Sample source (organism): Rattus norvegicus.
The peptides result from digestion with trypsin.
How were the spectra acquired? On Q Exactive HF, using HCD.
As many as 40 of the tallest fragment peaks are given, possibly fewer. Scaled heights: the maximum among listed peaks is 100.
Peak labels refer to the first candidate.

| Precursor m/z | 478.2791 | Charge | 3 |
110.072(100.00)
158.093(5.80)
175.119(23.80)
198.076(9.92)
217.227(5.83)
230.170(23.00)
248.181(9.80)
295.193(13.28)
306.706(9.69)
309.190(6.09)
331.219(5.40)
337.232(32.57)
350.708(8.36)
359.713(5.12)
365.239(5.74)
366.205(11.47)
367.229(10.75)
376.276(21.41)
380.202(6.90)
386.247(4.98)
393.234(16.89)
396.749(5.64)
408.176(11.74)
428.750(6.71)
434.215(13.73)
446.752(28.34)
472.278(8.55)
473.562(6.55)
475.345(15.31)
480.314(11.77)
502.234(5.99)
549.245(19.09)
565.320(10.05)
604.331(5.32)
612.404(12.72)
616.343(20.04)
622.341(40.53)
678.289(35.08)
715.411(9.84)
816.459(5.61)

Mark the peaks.
175.119 → y1 +R
616.343 → y6
715.411 → y7 +V
816.459 → y8 +T
367.229 → b1 +[TMT6plex]-H
480.314 → b2 +L
309.190 → b3++ +H
359.713 → b4++ +T
158.093 → y1-NH3
350.708 → b4-H2O++
428.750 → b6-H2O++
472.278 → parent-H2O+++
110.072 → H immonium
230.170 → cleaved tag

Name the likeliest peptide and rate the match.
{"[TMT6plex]-HLHTVGGVVER": "99%"}

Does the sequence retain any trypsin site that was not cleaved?
Missed cleavages: none.